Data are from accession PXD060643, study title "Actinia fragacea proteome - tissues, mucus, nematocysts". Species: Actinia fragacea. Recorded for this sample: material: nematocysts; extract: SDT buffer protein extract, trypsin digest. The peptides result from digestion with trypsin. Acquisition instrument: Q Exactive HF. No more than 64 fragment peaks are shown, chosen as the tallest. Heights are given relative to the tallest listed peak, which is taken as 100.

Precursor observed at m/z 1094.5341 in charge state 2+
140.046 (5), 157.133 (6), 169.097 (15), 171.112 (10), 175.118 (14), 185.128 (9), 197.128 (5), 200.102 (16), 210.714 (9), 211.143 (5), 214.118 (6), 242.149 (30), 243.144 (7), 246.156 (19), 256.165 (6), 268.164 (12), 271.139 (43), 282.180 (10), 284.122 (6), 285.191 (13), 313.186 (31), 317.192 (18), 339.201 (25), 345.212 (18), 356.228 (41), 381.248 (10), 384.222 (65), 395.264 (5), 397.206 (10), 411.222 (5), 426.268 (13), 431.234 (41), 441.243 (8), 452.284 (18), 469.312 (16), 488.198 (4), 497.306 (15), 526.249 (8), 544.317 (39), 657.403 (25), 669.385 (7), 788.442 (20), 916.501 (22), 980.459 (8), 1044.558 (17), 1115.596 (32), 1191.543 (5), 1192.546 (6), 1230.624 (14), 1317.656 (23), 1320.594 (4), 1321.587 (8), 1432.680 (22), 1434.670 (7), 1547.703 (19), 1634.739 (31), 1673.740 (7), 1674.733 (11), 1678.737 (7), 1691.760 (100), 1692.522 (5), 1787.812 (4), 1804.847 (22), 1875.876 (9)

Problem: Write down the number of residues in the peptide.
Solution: The peptide is 22 residues long.

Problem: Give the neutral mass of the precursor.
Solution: 2187.054 Da; that is (m/z − 1.00728) times 2.

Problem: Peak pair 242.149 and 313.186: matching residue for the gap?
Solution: The two peaks differ by 71.037; this matches alanine (A), residue mass 71.037.

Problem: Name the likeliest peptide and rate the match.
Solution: LGAAALGSDDSDAQQMLLNAAR
Est. probability: 99%

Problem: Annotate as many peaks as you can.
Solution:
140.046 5 ?
157.133 6 int(AL-28)
169.097 15 ?
171.112 10 b2
175.118 14 y1
185.128 9 int(AL)
197.128 5 ?
200.102 16 int(AQ)
210.714 9 ?
211.143 5 ?
214.118 6 int(AAA)
242.149 30 b3
243.144 7 ?
246.156 19 y2
256.165 6 int(AAL)
268.164 12 ?
271.139 43 int(GAAA)
282.180 10 ?
284.122 6 ?
285.191 13 a4
313.186 31 b4
317.192 18 y3
339.201 25 ?
345.212 18 ?
356.228 41 a5
381.248 10 ?
384.222 65 b5
395.264 5 ?
397.206 10 ?
411.222 5 ?
426.268 13 ?
431.234 41 y4
441.243 8 ?
452.284 18 ?
469.312 16 a6
488.198 4 ?
497.306 15 b6
526.249 8 ?
544.317 39 y5
657.403 25 y6
669.385 7 ?
788.442 20 y7
916.501 22 y8
980.459 8 ?
1044.558 17 y9
1115.596 32 y10
1191.543 5 ?
1192.546 6 ?
1230.624 14 y11
1317.656 23 y12
1320.594 4 ?
1321.587 8 ?
1432.680 22 y13
1434.670 7 ?
1547.703 19 y14
1634.739 31 y15
1673.740 7 y16-18
1674.733 11 y16-17
1678.737 7 ?
1691.760 100 y16
1692.522 5 ?
1787.812 4 y17-17
1804.847 22 y17
1875.876 9 y18

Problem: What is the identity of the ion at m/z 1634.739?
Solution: The peak at m/z 1634.739 belongs to y15, i.e. the last 15 residues (SDDSDAQQMLLNAAR), charge 1+.

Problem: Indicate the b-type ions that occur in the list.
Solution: b2, b3, b4, b5 and b6.